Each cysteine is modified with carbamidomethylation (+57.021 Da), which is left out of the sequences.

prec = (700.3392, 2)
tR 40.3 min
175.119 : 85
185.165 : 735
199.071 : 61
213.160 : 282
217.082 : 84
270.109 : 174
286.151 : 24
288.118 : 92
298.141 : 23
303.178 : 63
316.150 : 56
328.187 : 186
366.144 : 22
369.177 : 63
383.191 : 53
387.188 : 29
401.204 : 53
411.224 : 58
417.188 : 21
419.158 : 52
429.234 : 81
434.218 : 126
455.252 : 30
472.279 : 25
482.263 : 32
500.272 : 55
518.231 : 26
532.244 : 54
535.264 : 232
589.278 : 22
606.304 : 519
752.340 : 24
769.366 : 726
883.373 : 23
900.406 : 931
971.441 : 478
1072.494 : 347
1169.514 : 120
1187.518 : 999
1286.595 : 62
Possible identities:
  LVDTAMYATMQR (confident)
PTMs: none | Elemental formula: C59H98N16O19S2 | Calculated monoisotopic mass: 1398.6636 Da | Mass error: +0.2 ppm | Protein: Thyroid peroxidase (TPO, P07202) | Protein positions: 49-60 | Protein's organism: Homo sapiens
Peak labels: 175.119 is y1 | 303.178 is y2 | 434.218 is y3 | 535.264 is y4 | 606.304 is y5 | 769.366 is y6 | 900.406 is y7 | 971.441 is y8 | 1072.494 is y9 | 1187.518 is y10 | 1286.595 is y11 | 213.160 is b2 | 328.187 is b3 | 429.234 is b4 | 500.272 is b5 | 286.151 is y2-NH3 | 417.188 is y3-NH3 | 589.278 is y5-NH3 | 752.340 is y6-NH3 | 883.373 is y7-NH3 | 1169.514 is y10-H2O | 411.224 is b4-H2O | 482.263 is b5-H2O | 185.165 is a2 | 472.279 is a5 | 199.071 is int DT-H2O | 217.082 is int DT | 270.109 is int DTA-H2O | 288.118 is int DTA | 298.141 is int VDT-H2O | 316.150 is int VDT | 387.188 is int VDTA | 419.158 is int DTAM

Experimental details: The sample under study is from Homo sapiens. The digestion used trypsin. Fragmentation: HCD.